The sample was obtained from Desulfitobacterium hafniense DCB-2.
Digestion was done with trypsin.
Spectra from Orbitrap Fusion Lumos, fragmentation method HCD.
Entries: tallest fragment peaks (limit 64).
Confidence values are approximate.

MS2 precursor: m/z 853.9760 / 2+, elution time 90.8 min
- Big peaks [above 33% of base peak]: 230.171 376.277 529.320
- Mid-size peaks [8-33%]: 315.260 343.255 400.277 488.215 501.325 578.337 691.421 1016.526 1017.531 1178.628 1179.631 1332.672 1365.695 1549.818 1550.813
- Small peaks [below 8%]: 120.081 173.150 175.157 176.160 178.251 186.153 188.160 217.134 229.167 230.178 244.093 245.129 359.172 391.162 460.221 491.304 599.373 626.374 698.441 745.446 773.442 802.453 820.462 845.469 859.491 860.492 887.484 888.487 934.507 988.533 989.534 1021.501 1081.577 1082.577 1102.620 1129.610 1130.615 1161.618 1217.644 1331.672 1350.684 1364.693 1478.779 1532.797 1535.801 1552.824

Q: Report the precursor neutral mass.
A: 1705.937 Da [(m/z − 1.00728) × 2].

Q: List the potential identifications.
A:
  [TMT6plex]-IGEPFNEISDK[TMT6plex] [0.99]

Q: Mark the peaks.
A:
* 120.081 = imm F
* 217.134 = int. PF-CO
* 230.171 = whole tag
* 244.093 = int. NE
* 245.129 = int. PF
* 315.260 = a1
* 343.255 = b1
* 359.172 = int. PFN
* 376.277 = y1
* 391.162 = int. FNE
* 400.277 = b2
* 488.215 = int. EPFN
* 491.304 = y2
* 501.325 = a3
* 529.320 = b3
* 578.337 = y3
* 626.374 = b4
* 691.421 = y4
* 745.446 = a5
* 773.442 = b5
* 802.453 = y5-H2O
* 820.462 = y5
* 845.469 = p-NH3++
* 859.491 = a6
* 887.484 = b6
* 934.507 = y6
* 988.533 = a7
* 1016.526 = b7
* 1081.577 = y7
* 1082.577 = y7 iso1
* 1129.610 = b8
* 1178.628 = y8
* 1331.672 = b10
* 1364.693 = y10

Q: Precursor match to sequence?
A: A theoretical m/z of 853.9719 puts the error at +4.8 ppm.

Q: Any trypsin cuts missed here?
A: It has none.

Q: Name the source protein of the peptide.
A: Prokaryotic membrane lipoprotein lipid attachment site profile (Dhaf_0273, B8G0S2), residues 243 to 253.

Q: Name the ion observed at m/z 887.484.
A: m/z 887.484 = b6; the first 6 residues (IGEPFN), charge 1+.